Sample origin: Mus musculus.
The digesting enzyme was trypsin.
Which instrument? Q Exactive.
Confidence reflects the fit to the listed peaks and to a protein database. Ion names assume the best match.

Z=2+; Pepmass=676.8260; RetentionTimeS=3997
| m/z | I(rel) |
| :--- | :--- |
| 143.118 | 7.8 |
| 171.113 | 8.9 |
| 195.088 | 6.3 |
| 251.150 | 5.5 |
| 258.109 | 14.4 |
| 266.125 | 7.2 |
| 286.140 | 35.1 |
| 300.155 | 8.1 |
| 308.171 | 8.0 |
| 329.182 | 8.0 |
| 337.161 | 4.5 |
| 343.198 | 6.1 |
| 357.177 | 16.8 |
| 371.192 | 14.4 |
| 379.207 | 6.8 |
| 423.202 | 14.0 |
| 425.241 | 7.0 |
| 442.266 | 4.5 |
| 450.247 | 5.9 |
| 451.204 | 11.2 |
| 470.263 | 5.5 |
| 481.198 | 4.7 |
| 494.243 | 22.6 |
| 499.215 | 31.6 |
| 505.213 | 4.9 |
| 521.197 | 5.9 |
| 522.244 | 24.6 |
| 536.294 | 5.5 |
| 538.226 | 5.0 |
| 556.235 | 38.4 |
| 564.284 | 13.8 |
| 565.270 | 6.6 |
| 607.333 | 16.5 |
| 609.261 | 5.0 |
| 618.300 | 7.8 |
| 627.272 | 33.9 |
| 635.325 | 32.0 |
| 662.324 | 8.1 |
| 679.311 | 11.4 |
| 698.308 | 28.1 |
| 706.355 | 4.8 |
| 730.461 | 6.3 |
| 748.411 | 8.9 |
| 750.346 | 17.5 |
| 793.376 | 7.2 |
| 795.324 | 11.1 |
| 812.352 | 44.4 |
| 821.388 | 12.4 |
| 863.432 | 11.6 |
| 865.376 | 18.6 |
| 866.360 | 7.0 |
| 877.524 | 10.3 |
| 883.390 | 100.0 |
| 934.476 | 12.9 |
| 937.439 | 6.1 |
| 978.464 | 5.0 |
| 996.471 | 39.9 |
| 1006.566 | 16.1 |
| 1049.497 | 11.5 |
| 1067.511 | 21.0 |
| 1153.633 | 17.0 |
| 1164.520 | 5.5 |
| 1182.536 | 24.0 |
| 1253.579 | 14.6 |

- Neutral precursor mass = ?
  In daltons, 1351.637, from (m/z − 1.00728) × 2.

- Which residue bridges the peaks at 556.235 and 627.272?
  The interval measures 71.037 and matches alanine (A), residue mass 71.037.

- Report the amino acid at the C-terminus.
  Aspartate (D)

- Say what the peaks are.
  499.215 y4; 556.235 y5 +G; 627.272 y6 +A; 698.308 y7 +A; 812.352 y8 +N; 883.390 y9 +A; 996.471 y10 +L; 1067.511 y11 +A; 1182.536 y12 +D; 1253.579 y13 +A; 171.113 b2 +VA; 286.140 b3 +D; 357.177 b4 +A; 470.263 b5 +L; 538.226 y5-H2O; 609.261 y6-H2O; 795.324 y8-NH3; 865.376 y9-H2O; 866.360 y9-NH3; 978.464 y10-H2O; 1049.497 y11-H2O; 1164.520 y12-H2O; 143.118 a2; 329.182 a4; 442.266 a5; 195.088 int GH; 251.150 int HL; 258.109 int ADA; 266.125 int AGH; 300.155 int DAL; 308.171 int GHL; 337.161 int AAGH; 371.192 int ADAL; 379.207 int AGHL; 423.202 int GHLD

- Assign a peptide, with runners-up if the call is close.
    VADALANAAGHLDD [very high, 99%]